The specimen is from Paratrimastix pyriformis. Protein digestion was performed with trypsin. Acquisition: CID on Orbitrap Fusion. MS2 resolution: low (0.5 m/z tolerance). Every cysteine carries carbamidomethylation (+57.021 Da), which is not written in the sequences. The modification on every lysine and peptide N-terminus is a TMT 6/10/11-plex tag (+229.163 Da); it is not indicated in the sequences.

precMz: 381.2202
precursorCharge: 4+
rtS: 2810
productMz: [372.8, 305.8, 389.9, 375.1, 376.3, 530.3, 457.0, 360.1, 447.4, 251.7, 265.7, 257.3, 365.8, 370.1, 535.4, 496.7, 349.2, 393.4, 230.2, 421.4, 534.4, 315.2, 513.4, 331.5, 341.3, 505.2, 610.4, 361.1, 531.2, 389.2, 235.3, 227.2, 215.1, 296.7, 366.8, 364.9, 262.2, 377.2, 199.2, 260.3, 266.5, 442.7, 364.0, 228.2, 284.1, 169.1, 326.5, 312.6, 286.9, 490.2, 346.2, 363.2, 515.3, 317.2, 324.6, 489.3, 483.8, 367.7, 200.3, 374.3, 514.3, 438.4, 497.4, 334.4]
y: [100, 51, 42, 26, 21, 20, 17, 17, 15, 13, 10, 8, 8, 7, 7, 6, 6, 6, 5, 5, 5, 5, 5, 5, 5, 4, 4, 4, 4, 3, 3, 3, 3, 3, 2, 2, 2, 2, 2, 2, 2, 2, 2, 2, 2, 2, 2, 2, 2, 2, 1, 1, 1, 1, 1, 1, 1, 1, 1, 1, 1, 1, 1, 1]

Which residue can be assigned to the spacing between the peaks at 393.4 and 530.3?
The spacing comes out at 136.9. That corresponds to histidine (H), residue mass 137.1.

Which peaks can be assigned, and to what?
372.8 (b4++) | 305.8 (y3++) | 389.9 (y5++) | 530.3 (b2+) | 457.0 (b6++) | 447.4 (y6++) | 265.7 (b2++) | 257.3 (y2++) | 393.4 (b1+) | 421.4 (b5++) | 513.4 (y2+) | 341.3 (y4++) | 610.4 (y3+) | 531.2 (b2+ M+1) | 514.3 (y2+ M+1)

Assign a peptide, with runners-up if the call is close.
YHVDPAPHK
ID confidence: 99%

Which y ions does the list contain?
y2, y3, y4, y5 and y6.